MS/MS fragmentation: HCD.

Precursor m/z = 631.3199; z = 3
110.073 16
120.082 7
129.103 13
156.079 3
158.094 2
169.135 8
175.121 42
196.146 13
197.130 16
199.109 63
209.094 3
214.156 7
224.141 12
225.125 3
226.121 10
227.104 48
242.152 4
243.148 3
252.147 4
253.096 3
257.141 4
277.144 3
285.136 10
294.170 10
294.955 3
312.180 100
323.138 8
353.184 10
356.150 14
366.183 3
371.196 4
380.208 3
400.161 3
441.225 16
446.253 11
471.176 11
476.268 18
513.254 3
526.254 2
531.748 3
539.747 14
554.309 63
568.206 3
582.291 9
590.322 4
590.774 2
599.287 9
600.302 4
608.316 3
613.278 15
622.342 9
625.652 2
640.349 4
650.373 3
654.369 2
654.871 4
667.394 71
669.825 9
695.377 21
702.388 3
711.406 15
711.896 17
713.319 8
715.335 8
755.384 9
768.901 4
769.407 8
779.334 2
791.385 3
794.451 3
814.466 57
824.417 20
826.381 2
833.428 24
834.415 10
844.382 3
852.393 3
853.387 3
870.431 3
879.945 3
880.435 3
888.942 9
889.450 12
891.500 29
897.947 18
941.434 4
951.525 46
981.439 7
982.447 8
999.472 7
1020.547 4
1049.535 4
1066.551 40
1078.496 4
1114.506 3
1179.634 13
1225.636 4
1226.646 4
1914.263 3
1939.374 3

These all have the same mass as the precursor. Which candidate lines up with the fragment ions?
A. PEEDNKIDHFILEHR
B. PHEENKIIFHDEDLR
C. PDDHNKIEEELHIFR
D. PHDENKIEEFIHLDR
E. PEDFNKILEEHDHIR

Result: A, PEEDNKIDHFILEHR.

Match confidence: 99%
Annotation:
y1	175.121
y2	312.180
y3	441.225
y4	554.309
y5	667.394
y6	814.466
y7	951.525
y7++	476.268
y8	1066.551
y9	1179.634
y9++	590.322
y10++	654.369
y12++	768.901
y13++	833.428
y14++	897.947
b2	227.104
b3	356.150
b4	471.176
b6	713.319
b8	941.434
b9	1078.496
b9++	539.747
b10++	613.278
b11++	669.825
y1-NH3	158.094
y2-H2O	294.170
y5-NH3	650.373
y8-NH3	1049.535
y11-H2O++	702.388
y13-H2O++	824.417
y14-H2O++	888.942
b2-H2O	209.094
a2	199.109
NK internal	243.148
DH internal	253.096
HF-CO internal	257.141
HF internal	285.136
IDH internal	366.183
immonium H	110.073
immonium F	120.082
y14-H2O++ isotope	889.450